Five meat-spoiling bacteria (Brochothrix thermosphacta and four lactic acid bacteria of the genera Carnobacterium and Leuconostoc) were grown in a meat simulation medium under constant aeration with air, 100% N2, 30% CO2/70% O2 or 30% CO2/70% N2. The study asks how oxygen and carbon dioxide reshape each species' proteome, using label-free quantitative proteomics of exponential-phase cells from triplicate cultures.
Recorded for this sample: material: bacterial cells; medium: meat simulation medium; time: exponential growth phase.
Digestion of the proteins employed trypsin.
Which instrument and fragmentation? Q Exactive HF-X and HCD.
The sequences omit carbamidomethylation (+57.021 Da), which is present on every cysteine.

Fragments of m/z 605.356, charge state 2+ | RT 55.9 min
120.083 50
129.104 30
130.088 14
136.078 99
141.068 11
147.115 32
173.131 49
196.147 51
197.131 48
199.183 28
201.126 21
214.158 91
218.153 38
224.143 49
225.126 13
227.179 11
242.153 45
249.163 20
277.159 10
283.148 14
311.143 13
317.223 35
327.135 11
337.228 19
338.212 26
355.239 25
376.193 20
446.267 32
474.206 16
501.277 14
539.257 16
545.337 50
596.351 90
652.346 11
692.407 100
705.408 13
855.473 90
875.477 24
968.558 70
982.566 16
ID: QLLYFVEVAK (prob. 99%)
Modifications: none
Formula: C59H92N12O15
Monoisotopic mass: 1208.6805 Da
Protein: LysR family transcriptional regulator (gltC, A0A1D2KXY6)
Protein's organism: Brochothrix thermosphacta
Precursor neutral mass: 1208.697 Da
Stretches of unproven order: Q1-L2
Ions assigned:
m/z 147.12: y1 +K
m/z 218.15: y2 +A
m/z 317.22: y3 +V
m/z 446.27: y4 +E
m/z 545.34: y5 +V
m/z 692.41: y6 +F
m/z 855.47: y7 +Y
m/z 968.56: y8 +L
m/z 242.15: b2 +QL
m/z 355.24: b3 +L
m/z 129.10: y1-H2O
m/z 130.09: y1-NH3
m/z 201.13: y2-NH3
m/z 224.14: b2-H2O
m/z 225.13: b2-NH3
m/z 337.23: b3-H2O
m/z 338.21: b3-NH3
m/z 501.28: b4-NH3
m/z 875.48: b7-H2O
m/z 214.16: a2
m/z 596.35: parent-H2O^2
m/z 199.18: int. LL-CO
m/z 227.18: int. LL
m/z 249.16: int. LY-CO
m/z 277.16: int. LY
m/z 283.15: int. YF-CO
m/z 311.14: int. YF
m/z 376.19: int. FVE
m/z 539.26: int. YFVE
m/z 120.08: immonium F
m/z 136.08: immonium Y